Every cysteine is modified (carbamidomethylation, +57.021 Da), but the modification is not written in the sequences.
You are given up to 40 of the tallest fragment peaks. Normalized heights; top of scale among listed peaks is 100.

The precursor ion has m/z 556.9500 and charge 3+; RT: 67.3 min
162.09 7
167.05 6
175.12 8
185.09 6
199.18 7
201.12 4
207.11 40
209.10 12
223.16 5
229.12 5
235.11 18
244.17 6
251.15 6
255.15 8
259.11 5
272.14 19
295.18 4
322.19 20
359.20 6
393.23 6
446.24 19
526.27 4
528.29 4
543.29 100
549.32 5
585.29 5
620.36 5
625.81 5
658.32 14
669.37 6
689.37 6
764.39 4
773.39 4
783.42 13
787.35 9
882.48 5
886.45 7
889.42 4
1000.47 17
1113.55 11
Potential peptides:
1) YAIAHINVEDPSSPR (confident)
Modified residues: none; Formula: C73H113N21O24; Calculated monoisotopic mass: 1667.8267 Da; Precursor mass error: +0.9 ppm; From protein: Nucleoporin Nup133/Nup155-like N-terminal domain-containing protein (A0A8R2R3M0); Protein positions: 340-354; Organism: Bombyx mori; Order not fixed by the main ion series: Y1-A2, I3-A4, S13-P14
Fragment annotation:
* 543.29 = y5
* 207.11 = a2
* 322.19 = int. IAH
* 446.24 = y4
* 272.14 = y5(2+)
* 235.11 = b2
* 1000.47 = y9
* 658.32 = y6
* 783.42 = b7
* 209.10 = int. AH
* 1113.55 = y10
* 787.35 = y7
* 255.15 = y2-NH3
* 175.12 = y1
* 359.20 = y3
* 669.37 = b6
* 251.15 = int. HI
* 185.09 = int. PS
* 393.23 = int. AIAH
* 223.16 = int. HI-CO
* 882.48 = b8
* 625.81 = y11(2+)
* 229.12 = int. VE
* 201.12 = int. VE-CO
* 526.27 = y5-NH3

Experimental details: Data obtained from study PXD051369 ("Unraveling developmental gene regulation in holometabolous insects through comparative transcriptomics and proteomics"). Organism: Bombyx mori. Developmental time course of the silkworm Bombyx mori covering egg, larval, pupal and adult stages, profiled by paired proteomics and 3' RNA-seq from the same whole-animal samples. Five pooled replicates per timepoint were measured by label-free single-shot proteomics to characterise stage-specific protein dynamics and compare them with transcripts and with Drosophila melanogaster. The protein sample was treated with trypsin for digestion. MS2 spectra: HCD, acquired on Orbitrap Exploris 480.